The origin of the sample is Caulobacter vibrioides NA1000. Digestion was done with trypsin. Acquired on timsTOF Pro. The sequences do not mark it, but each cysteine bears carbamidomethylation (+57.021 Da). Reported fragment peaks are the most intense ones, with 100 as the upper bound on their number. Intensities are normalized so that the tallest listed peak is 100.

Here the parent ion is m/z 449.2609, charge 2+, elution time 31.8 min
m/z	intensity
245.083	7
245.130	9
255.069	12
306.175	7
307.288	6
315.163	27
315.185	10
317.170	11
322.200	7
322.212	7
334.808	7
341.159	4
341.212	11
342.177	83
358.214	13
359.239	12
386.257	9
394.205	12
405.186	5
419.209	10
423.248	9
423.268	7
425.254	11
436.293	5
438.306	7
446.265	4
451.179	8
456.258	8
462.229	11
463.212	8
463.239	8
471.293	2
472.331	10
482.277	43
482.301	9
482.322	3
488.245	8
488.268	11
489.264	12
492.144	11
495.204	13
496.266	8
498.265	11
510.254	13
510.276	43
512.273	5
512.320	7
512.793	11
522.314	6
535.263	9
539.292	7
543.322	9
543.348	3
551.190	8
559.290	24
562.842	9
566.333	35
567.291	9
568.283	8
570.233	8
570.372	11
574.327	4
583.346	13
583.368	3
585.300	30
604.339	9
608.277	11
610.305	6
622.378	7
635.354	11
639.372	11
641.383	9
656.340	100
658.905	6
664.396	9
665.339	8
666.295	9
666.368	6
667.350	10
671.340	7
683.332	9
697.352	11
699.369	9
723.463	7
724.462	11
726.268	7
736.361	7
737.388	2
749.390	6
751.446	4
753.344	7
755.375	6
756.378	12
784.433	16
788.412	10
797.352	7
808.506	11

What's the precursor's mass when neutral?
With 1.00728 as the proton mass, (m/z − 1.00728) × 2 = 896.507 Da.

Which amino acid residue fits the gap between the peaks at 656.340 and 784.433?
The two peaks differ by 128.093; this matches lysine (K), residue mass 128.095.

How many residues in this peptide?
Its length is 9 residues.

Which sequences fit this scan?
LKPPFPAGA (99%)

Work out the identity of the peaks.
315.16 [y4], 322.21 [b3-NH3], 436.29 [b4], 462.23 [y5], 559.29 [y6], 566.33 [b5-NH3], 567.29 [int. PPFPAG], 583.37 [b5], 656.34 [y7], 751.45 [b7], 784.43 [y8]

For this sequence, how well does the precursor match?
Theory gives m/z 449.2633; the error is then -5.3 ppm.